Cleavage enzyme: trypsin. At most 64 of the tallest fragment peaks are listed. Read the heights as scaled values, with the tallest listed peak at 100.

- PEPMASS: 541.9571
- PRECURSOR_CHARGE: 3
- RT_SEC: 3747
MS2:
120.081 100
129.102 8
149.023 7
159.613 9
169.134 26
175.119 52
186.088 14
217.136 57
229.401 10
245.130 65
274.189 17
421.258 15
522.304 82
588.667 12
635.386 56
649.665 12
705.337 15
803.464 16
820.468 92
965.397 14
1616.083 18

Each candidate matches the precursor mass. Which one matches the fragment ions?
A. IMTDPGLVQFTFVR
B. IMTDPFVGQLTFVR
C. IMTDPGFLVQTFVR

IMTDPFVGQLTFVR, candidate B. The number of matched b and y ions is 5 for A, 8 for B and 5 for C.

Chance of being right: 0.99
Peak identities: Imm-F (120.081) | y1 (175.119) | GQ internal (186.088) | a2 (217.136) | b2 (245.130) | y2 (274.189) | y3 (421.258) | y4 (522.304) | y5 (635.386) | b6 (705.337) | y7 (820.468)